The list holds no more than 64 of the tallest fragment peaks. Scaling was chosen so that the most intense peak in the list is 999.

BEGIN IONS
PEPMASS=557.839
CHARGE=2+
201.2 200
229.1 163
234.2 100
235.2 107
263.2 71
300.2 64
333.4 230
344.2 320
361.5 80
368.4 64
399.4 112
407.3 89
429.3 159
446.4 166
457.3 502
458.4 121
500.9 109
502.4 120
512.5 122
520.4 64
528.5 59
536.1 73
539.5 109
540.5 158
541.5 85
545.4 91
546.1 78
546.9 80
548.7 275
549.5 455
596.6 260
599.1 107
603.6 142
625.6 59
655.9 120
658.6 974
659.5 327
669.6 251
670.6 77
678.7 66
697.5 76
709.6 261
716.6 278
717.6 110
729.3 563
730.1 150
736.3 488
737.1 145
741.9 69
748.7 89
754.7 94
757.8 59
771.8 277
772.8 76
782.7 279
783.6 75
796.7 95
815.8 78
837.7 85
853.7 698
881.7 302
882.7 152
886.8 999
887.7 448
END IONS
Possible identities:
- DLDIVILVSK, probability 99%
Formula: C51H91N11O16
Monoisotopic mass: 1113.6645 Da
Explained intensity: 49%
Cleavages seen: 6 of 9
Measured neutral mass: 1113.663 Da
Residues the ladder does not order: D1-L2, V5-I6, S9-K10
Assigned peaks: 886.8 = y8+, 658.6 = y6+, 457.3 = b4+, 887.7 = y8+ 13C, 659.5 = y6+ 13C, 344.2 = b3+, 881.7 = b8+, 782.7 = b7+, 771.8 = y7+, 669.6 = b6+, 333.4 = y3+, 201.2 = a2+, 446.4 = y4+, 229.1 = b2+, 429.3 = a4+ or y4-NH3+, 882.7 = b8+ 13C, 458.4 = b4+ 13C, 234.2 = y2+, 670.6 = b6+ 13C, 772.8 = y7+ 13C, 783.6 = b7+ 13C, 528.5 = a5+

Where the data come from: The sample material stems from Selaginella moellendorffii. The digesting enzyme was trypsin. The instrument used was Orbitrap Fusion Lumos. Fragment tolerance: 0.5 m/z.